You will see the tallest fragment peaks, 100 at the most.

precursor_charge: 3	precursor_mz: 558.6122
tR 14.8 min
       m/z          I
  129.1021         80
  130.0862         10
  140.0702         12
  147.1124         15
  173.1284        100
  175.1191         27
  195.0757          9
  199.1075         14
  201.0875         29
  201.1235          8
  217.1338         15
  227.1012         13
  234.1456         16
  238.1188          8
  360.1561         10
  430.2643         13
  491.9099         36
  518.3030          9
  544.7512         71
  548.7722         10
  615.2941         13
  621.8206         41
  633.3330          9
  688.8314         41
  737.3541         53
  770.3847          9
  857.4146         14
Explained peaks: 175.12 y1 +R | 518.30 y4 +QSK | 633.33 y5 +D | 770.38 y6 +H | 857.41 y7 +S | 615.29 y10^2 +DEK | 688.83 y11^2 +F | 737.35 y12^2 +P | 491.91 y12^3 | 201.12 b2 +TV | 548.77 y9-18^2 | 173.13 a2 | 360.16 internal PFD
Sequences that fit:
1. TVPFDEKSHDQSKR | confident
Molecular formula: C71H112N22O25
Precursor mass error: -1.3 ppm
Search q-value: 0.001
Order not fixed by the main ion series: T1-V2, D5-K7, Q11-K13

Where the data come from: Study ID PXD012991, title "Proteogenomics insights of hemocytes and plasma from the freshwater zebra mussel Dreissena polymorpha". This one is from Dreissena polymorpha. Digestion protease: trypsin. Acquisition instrument: Q Exactive.